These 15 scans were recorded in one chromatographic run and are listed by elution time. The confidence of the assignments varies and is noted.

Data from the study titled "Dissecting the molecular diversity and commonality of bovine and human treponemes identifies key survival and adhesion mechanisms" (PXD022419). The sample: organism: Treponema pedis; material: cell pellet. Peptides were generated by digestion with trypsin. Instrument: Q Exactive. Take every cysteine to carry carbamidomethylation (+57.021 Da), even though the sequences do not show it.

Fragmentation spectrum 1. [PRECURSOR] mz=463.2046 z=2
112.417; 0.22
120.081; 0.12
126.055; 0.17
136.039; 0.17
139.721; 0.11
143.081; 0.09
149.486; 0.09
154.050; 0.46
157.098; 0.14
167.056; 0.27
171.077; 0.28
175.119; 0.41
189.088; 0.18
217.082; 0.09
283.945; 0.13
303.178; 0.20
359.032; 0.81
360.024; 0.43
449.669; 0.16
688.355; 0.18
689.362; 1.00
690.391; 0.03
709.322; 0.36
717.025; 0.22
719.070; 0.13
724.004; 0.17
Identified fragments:
- y1, 175.119
- y3, 303.178
- y7, 709.322
- b2, 217.082
- a2, 189.088
- imm. F, 120.081
Leading candidate: SEGFSDGAR
Certainty: 0.90
Competing matches: -
Elemental formula: C37H56N12O16; Error: +1.0 ppm; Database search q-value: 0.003

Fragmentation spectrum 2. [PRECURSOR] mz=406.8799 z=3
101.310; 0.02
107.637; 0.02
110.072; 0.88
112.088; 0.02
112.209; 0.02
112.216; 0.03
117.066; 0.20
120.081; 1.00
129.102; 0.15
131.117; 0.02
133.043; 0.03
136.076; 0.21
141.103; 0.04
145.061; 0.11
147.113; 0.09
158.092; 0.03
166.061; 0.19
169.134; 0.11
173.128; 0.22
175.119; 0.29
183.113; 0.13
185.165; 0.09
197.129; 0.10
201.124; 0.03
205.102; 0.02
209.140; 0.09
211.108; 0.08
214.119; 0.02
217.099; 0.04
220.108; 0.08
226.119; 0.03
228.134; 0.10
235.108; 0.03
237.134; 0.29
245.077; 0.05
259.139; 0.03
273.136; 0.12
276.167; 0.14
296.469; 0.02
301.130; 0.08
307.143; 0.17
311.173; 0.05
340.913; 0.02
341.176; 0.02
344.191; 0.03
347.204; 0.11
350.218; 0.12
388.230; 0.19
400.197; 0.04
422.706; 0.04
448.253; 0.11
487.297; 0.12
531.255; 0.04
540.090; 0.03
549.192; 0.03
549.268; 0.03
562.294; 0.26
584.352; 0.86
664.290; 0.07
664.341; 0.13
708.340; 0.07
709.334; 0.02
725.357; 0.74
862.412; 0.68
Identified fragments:
- y1, 175.119
- y2, 276.167
- y3, 347.204
- y4, 448.253
- y5, 562.294
- y6, 725.357
- y7, 862.412
- b2, 145.061
- y1-17, 158.092
- y2-17, 259.139
- y5-17^2+, 273.136
- y7-18^2+, 422.706
- a2, 117.066
- SL-28 internal, 173.128
- SL-18 internal, 183.113
- SL internal, 201.124
- VH-28 internal, 209.140
- VH internal, 237.134
- HY internal, 301.130
- LVH internal, 350.218
- VHY internal, 400.197
- imm. H, 110.072
- imm. R-17, 112.088
- imm. Y, 136.076
Leading candidate: GSLVHYNTATR
Certainty: 0.99
Competing matches: -
Elemental formula: C52H83N17O17; Error: +2.1 ppm; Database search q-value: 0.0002

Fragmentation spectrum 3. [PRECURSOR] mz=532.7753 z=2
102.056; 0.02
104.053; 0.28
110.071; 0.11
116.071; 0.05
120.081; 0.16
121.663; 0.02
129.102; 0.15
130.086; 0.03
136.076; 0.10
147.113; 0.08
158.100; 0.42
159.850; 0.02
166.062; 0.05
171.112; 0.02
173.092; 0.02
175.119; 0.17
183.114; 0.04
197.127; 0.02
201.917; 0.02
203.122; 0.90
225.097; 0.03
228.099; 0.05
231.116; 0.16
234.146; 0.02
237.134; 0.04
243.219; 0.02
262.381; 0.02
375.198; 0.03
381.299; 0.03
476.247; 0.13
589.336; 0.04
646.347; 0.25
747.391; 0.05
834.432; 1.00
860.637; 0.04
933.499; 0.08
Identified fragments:
- y1, 175.119
- y3, 375.198
- y4, 476.247
- y5, 589.336
- y6, 646.347
- y7, 747.391
- y8, 834.432
- y9, 933.499
- b2, 231.116
- a2, 203.122
- GI internal, 171.112
- TA internal, 173.092
- imm. E, 102.056
- imm. M, 104.053
Leading candidate: MVSTGITAER
Certainty: 0.99
Competing matches: -
Elemental formula: C43H77N13O16S; Error: +2.7 ppm; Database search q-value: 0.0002

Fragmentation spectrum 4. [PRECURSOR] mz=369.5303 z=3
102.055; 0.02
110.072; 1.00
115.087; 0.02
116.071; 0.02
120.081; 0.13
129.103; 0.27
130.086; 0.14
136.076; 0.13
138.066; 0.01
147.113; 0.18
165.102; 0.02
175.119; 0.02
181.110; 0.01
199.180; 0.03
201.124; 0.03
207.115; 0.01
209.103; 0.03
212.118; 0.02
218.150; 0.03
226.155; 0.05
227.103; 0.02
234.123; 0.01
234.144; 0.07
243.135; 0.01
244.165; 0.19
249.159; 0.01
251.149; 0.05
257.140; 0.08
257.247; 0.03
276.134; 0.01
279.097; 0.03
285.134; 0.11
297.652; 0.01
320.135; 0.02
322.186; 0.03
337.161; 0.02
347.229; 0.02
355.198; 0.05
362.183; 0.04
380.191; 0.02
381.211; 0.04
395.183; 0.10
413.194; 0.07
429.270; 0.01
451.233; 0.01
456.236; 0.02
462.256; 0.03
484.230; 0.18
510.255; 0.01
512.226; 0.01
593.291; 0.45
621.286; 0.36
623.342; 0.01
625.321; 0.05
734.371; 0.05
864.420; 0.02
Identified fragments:
- y1, 147.113
- y2, 244.165
- b2, 285.134
- b3, 413.194
- b4, 484.230
- b5, 621.286
- b6, 734.371
- y1-18, 129.103
- y1-17, 130.086
- y2-18, 226.155
- y3-18, 355.198
- b3-18, 395.183
- a2, 257.140
- a4, 456.236
- a5, 593.291
- AH-28 internal, 181.110
- AH internal, 209.103
- EP internal, 227.103
- LE internal, 243.135
- HL internal, 251.149
- FQ internal, 276.134
- AHL internal, 322.186
- QAH internal, 337.161
- HLE-18 internal, 362.183
- HLE internal, 380.191
- AHLE internal, 451.233
- imm. E, 102.055
- imm. H, 110.072
- imm. F, 120.081
Leading candidate: HFQAHLEPK
Certainty: 0.99
Competing matches: -
Elemental formula: C51H75N15O13; Error: +2.0 ppm; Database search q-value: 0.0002

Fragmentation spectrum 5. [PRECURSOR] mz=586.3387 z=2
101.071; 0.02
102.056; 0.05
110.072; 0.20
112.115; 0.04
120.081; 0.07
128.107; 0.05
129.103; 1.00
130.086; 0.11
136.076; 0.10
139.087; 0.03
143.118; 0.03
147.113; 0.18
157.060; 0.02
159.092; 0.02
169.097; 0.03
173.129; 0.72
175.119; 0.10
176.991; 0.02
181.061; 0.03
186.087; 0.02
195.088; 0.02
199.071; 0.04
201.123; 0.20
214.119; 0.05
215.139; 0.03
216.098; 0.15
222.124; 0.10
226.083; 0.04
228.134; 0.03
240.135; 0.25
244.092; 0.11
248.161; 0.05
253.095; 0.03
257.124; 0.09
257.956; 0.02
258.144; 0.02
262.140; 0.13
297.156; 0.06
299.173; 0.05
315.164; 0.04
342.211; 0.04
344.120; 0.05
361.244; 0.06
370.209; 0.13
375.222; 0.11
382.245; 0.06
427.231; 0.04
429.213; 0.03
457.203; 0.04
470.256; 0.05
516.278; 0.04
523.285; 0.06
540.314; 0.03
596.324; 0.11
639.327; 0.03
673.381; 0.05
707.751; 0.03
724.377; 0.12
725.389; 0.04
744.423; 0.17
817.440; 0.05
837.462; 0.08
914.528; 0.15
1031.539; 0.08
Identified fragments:
- y1, 147.113
- y2, 262.140
- y3, 375.222
- y6, 673.381
- y7, 744.423
- y9, 914.528
- b2, 258.144
- b3, 315.164
- y1-18, 129.103
- y1-17, 130.086
- b2-18, 240.135
- b3-18, 297.156
- a1, 102.056
- AAN internal, 257.124
- ANI internal, 299.173
- IAAN internal, 370.209
Leading candidate: EKGIAANIIDK
Certainty: 0.99
Competing matches: -
Elemental formula: C51H90N14O17; Error: +1.7 ppm; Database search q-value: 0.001

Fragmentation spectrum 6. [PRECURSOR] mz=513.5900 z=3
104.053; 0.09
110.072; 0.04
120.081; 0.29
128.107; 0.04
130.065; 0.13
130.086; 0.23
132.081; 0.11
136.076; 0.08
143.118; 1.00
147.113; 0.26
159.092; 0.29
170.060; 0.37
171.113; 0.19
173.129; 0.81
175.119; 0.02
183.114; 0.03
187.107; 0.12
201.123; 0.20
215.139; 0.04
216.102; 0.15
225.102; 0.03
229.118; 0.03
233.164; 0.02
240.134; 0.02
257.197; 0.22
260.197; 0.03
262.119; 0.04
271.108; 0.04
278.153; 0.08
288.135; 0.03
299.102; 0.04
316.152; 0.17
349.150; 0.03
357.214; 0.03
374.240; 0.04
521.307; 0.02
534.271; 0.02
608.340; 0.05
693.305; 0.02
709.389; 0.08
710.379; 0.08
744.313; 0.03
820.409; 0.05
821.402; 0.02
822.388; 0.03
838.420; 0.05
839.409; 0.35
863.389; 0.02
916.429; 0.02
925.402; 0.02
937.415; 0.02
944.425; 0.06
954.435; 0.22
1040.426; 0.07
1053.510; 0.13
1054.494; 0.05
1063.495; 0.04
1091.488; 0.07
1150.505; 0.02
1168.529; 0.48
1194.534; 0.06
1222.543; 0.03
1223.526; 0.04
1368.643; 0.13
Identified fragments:
- y1, 147.113
- y2, 278.153
- y6, 839.409
- y7, 954.435
- y8, 1053.510
- y9, 1168.529
- y11, 1368.643
- b2, 171.113
- y1-17, 130.086
- y6-18, 821.402
- y6-17, 822.388
- y7-17, 937.415
- b3-18, 240.134
- a2, 143.118
- SL-28 internal, 173.129
- SL-18 internal, 183.114
- VS internal, 187.107
- SL internal, 201.123
- LD internal, 229.118
- SLD internal, 316.152
- imm. M, 104.053
- imm. F, 120.081
Leading candidate: AVSLDVDEREFMK
Certainty: 0.99
Competing matches: -
Elemental formula: C66H107N17O23S; Error: +2.3 ppm; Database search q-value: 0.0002

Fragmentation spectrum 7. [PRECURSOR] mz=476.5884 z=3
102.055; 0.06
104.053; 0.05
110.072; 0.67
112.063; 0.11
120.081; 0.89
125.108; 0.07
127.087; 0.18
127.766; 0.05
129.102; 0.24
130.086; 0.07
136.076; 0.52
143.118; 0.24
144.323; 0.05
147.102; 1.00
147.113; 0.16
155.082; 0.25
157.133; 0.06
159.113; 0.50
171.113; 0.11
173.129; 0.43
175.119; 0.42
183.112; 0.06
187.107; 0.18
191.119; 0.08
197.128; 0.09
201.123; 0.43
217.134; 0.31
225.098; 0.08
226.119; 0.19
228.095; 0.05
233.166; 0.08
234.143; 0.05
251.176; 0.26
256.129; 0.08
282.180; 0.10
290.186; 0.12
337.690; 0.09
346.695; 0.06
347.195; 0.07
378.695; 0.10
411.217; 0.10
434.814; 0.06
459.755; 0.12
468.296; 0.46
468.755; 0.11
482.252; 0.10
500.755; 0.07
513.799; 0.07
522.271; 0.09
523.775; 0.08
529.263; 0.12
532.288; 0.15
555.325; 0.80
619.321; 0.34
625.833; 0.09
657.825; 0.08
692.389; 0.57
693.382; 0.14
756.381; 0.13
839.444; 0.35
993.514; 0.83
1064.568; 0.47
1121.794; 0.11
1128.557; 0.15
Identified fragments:
- y1, 175.119
- y4, 532.288
- y5, 619.321
- y6, 756.381
- y6^2+, 378.695
- y8^2+, 500.755
- y9^2+, 529.263
- y10, 1128.557
- y12^2+, 657.825
- b2, 201.123
- b10, 993.514
- y4-64, 468.296
- y5-64, 555.325
- y6-64^2+, 346.695
- y8-64^2+, 468.755
- y10-64, 1064.568
- y12-64^2+, 625.833
- b2-18, 183.112
- b3-18, 282.180
- a2, 173.129
- AGP internal, 226.119
- imm. M, 104.053
- imm. H, 110.072
- imm. F, 120.081
Leading candidate: LSVAGPFHSPLM(+15.99)R
Certainty: 0.99
Competing matches: -
Elemental formula: C64H102N18O17S; Error: +3.0 ppm; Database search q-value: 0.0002

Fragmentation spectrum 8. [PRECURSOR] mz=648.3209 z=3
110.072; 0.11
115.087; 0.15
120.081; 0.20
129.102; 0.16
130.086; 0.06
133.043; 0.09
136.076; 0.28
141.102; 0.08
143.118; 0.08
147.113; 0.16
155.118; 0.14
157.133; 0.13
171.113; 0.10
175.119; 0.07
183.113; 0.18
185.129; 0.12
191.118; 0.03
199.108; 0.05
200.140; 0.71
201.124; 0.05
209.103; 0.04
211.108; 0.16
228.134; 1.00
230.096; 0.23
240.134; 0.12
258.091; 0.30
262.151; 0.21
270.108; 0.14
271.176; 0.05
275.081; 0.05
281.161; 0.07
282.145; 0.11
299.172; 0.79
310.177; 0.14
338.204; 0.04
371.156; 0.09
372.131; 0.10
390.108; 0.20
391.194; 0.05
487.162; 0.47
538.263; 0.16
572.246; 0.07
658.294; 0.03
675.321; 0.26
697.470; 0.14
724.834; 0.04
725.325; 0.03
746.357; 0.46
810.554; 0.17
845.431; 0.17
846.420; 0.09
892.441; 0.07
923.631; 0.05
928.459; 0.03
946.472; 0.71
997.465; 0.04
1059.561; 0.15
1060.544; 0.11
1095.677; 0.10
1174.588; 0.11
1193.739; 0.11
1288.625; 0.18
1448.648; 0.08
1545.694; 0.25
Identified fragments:
- y1, 175.119
- y2, 262.151
- y3, 391.194
- y4, 538.263
- y5, 675.321
- y6, 746.357
- y7, 845.431
- y8, 946.472
- y9, 1059.561
- y10, 1174.588
- y11, 1288.625
- y12, 1448.648
- y12^2+, 724.834
- b2, 228.134
- b3, 299.172
- y5-17, 658.294
- y8-18, 928.459
- b2-17, 211.108
- b3-18, 281.161
- b3-17, 282.145
- a2, 200.140
- a3, 271.176
- AV-28 internal, 143.118
- LA-28 internal, 157.133
- AV internal, 171.113
- TV-18 internal, 183.113
- LA internal, 185.129
- TV internal, 201.124
- AH internal, 209.103
- PC-28 internal, 230.096
- PC internal, 258.091
- CN internal, 275.081
- PCN internal, 372.131
- CND internal, 390.108
- PCND internal, 487.162
- imm. H, 110.072
- imm. F, 120.081
- imm. C(cam), 133.043
Leading candidate: NLAVPCNDITVAHFESR
Certainty: 0.99
Competing matches: -
Elemental formula: C83H131N25O27S; Error: +2.1 ppm; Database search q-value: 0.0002

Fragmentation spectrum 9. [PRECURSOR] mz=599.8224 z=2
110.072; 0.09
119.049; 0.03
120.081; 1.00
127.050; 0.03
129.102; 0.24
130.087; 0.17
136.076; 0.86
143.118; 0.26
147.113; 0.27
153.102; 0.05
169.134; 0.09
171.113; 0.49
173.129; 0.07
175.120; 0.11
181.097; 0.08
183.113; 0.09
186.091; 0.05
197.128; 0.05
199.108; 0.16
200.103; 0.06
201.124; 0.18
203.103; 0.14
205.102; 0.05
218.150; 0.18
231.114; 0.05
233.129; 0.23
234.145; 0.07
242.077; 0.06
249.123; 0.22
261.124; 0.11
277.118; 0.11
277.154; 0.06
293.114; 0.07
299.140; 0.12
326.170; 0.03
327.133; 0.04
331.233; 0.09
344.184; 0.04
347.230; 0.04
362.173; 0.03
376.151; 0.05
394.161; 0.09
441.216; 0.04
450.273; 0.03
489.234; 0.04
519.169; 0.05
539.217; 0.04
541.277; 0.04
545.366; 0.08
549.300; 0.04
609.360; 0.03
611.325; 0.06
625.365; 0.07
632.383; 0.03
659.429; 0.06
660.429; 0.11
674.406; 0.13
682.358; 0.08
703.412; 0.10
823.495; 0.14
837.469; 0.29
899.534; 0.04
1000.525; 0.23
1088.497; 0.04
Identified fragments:
- y1, 147.113
- y2, 218.150
- y3, 331.233
- y5, 545.366
- y6, 674.406
- y7, 837.469
- y8, 1000.525
- y9^2+, 549.300
- b2, 199.108
- b3, 362.173
- y1-18, 129.102
- y1-17, 130.087
- y2-17, 201.124
- b2-18, 181.097
- a2, 171.113
- PY-28 internal, 233.129
- PY internal, 261.124
- YE internal, 293.114
- YY-28 internal, 299.140
- ETL-18 internal, 326.170
- YY internal, 327.133
- ETL internal, 344.184
- YET-18 internal, 376.151
- YET internal, 394.161
- imm. Y, 136.076
Leading candidate: TPYYETLLAK
Certainty: 0.99
Competing matches: -
Elemental formula: C57H87N11O17; Error: +1.8 ppm; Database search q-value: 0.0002

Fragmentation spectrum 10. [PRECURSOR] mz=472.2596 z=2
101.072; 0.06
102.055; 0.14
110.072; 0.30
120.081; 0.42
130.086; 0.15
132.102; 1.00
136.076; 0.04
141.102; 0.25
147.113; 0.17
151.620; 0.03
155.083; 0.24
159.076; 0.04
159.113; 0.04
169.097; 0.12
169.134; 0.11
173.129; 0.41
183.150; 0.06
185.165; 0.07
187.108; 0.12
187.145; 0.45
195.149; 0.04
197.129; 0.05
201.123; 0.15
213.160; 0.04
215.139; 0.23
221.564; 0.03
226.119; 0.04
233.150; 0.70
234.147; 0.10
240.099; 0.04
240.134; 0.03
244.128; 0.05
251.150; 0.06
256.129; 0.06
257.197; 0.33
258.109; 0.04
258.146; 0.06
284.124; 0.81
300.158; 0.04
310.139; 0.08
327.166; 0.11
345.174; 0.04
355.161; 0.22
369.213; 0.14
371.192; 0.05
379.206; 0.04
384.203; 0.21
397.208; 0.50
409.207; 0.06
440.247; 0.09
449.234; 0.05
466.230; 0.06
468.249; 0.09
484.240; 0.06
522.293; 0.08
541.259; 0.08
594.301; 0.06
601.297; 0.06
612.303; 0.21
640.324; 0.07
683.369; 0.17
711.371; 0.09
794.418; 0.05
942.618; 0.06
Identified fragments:
- y1, 132.102
- y2, 233.150
- b2, 169.097
- b3, 226.119
- b4, 355.161
- b5, 468.249
- b7, 612.303
- b8, 711.371
- y2-18, 215.139
- a2, 141.102
- a4, 327.166
- a8, 683.369
- LSG-18 internal, 240.134
- SGV internal, 244.128
- LSG internal, 258.146
- PGE internal, 284.124
- GEL internal, 300.158
- PGEL internal, 397.208
- PGELS internal, 484.240
- PGELSG internal, 541.259
- imm. E, 102.055
Leading candidate: APGELSGVTI
Certainty: 0.99
Competing matches: -
Elemental formula: C41H70N10O15; Error: +2.6 ppm; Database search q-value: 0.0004

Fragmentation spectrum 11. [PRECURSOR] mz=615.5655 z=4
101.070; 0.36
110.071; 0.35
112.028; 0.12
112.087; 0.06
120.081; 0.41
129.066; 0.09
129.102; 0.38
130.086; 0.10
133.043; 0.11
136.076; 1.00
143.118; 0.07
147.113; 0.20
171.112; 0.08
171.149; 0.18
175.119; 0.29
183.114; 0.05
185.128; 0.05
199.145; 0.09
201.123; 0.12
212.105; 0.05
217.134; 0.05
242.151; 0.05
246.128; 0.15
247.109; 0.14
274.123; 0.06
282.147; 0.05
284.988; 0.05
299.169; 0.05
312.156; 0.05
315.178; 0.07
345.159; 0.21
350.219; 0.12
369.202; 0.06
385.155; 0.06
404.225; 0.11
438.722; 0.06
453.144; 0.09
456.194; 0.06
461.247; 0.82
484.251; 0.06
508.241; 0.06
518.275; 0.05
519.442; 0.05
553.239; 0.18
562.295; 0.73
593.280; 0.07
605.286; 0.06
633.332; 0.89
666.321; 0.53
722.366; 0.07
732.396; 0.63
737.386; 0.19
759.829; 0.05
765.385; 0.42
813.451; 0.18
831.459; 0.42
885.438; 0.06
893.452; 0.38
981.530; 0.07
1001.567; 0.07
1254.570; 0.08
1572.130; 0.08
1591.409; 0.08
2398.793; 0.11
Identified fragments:
- y1, 175.119
- y4, 404.225
- y5, 461.247
- y6, 562.295
- y7, 633.332
- y8, 732.396
- y11, 1001.567
- b3, 350.219
- b7, 666.321
- b8, 765.385
- b9, 893.452
- b11^2+, 593.280
- y3-18, 315.178
- y9-18, 813.451
- GA internal, 129.066
- AV-28 internal, 143.118
- AV internal, 171.112
- VV-28 internal, 171.149
- LA internal, 185.128
- VV internal, 199.145
- CL-28 internal, 246.128
- CL internal, 274.123
- CLA internal, 345.159
- YEC internal, 453.144
- imm. Q, 101.070
- imm. H, 110.071
- imm. R-17, 112.087
- imm. C(cam), 133.043
- imm. Y, 136.076
Leading candidate: IVHGSDGVQYECLAVVVATGASAR
Certainty: 0.99
Competing matches: -
Elemental formula: C105H171N31O35S; Error: +2.2 ppm; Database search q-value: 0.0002

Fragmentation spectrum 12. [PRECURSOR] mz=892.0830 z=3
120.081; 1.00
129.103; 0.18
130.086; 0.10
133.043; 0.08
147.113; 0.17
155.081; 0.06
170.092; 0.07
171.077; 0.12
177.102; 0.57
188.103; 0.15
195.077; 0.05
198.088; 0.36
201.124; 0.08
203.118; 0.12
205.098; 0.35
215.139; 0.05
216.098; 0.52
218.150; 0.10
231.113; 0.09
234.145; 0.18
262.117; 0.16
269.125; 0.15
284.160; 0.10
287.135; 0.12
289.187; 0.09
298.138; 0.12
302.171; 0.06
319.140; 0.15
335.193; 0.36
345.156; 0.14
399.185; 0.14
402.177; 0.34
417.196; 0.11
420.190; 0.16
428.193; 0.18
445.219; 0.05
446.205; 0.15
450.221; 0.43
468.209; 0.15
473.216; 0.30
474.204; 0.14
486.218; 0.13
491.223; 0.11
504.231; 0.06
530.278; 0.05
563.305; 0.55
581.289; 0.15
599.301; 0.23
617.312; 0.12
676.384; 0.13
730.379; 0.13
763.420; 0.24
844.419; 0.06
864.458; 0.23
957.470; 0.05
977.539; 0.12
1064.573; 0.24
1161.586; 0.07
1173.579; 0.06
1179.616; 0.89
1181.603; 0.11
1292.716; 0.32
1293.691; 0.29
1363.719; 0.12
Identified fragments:
- y1, 147.113
- y2, 218.150
- y3, 289.187
- b9, 957.470
- y1-18, 129.103
- y1-17, 130.086
- y2-17, 201.124
- imm. F, 120.081
- imm. C(cam), 133.043
Leading candidate: KDCIVNIGGFLCM(+15.99)NDDELFQAAK
Certainty: 0.60
Competing matches: -

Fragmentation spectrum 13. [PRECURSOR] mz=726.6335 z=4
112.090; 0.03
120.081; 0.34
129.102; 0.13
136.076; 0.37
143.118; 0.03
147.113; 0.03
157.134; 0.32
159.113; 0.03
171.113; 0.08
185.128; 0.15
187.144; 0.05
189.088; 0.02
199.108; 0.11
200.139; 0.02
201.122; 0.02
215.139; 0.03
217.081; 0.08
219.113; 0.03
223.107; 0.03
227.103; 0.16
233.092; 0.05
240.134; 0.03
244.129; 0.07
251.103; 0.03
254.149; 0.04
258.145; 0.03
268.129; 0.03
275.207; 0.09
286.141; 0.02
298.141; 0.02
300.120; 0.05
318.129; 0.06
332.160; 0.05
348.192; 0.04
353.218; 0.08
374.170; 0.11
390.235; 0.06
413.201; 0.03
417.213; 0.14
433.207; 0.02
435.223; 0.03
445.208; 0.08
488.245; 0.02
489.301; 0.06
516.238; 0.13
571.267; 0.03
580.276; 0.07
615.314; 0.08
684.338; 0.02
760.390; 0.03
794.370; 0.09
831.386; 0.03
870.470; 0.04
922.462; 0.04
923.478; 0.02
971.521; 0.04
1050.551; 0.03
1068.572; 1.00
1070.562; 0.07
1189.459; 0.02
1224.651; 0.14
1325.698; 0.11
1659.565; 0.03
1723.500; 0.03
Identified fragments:
- y1, 147.113
- y2, 275.207
- y3, 390.235
- y4, 489.301
- y7, 870.470
- y8, 971.521
- y9, 1068.572
- y11, 1224.651
- y12, 1325.698
- b2, 185.128
- b3, 348.192
- b4, 435.223
- b7, 760.390
- y1-18, 129.102
- y9-18, 1050.551
- b4-18, 417.213
- a2, 157.134
- AV-28 internal, 143.118
- AV internal, 171.113
- TL-28 internal, 187.144
- TS internal, 189.088
- PT internal, 199.108
- VT internal, 201.122
- TL internal, 215.139
- TD internal, 217.081
- FA internal, 219.113
- YS-28 internal, 223.107
- PE internal, 227.103
- YS-18 internal, 233.092
- TGV-18 internal, 240.134
- DK internal, 244.129
- YS internal, 251.103
- GVP internal, 254.149
- TGV internal, 258.145
- PTS-18 internal, 268.129
- PTS internal, 286.141
- TDT-18 internal, 300.120
- TDT internal, 318.129
- PEF internal, 374.170
- SVPE internal, 413.201
- PTSF internal, 433.207
- PEFA internal, 445.208
- PTSFF internal, 580.276
- PEFAAV internal, 615.314
- imm. F, 120.081
- imm. Y, 136.076
Leading candidate: ALYSVPEFAAVTDTLTGVPTSFFVDKK
Certainty: 0.99
Competing matches: -
Elemental formula: C136H207N29O41; Error: +1.5 ppm; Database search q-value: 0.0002

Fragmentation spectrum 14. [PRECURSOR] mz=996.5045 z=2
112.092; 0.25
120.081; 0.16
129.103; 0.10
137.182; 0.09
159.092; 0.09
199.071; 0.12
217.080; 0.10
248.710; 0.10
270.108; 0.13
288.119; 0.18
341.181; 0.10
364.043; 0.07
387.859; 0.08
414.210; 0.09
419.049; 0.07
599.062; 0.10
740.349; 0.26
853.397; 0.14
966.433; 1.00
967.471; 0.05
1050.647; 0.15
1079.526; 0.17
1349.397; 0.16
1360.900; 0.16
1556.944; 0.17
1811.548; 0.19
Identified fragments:
- y6, 740.349
- y8, 966.433
- y9, 1079.526
- b2, 217.080
- b3, 288.119
- y1-18, 129.103
- b2-18, 199.071
- b3-18, 270.108
- LNW internal, 414.210
- imm. F, 120.081
- imm. W, 159.092
Leading candidate: ESAVLNWLLPETFDTEK
Certainty: 0.90
Competing matches: -
Elemental formula: C91H138N20O30; Error: +2.8 ppm; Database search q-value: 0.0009

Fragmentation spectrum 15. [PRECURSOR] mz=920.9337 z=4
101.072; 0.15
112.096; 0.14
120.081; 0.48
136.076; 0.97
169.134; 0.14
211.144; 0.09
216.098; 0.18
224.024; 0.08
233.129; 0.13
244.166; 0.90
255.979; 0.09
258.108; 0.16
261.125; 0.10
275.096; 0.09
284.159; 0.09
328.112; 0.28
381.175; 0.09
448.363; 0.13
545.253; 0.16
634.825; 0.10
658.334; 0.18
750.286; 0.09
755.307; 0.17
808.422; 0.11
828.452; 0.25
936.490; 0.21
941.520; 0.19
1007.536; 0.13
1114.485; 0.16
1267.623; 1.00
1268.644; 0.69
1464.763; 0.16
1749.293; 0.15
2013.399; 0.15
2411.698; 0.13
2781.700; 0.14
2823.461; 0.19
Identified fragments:
- y2, 244.166
- y5, 545.253
- y6, 658.334
- y8, 828.452
- y9, 941.520
- b7, 755.307
- b10-18, 1114.485
- PDD internal, 328.112
- imm. F, 120.081
- imm. Y, 136.076
Leading candidate: DGGM(+15.99)IQHITYPDDFMSQQETTISQIVALADDPK
Certainty: 0.60
Competing matches: -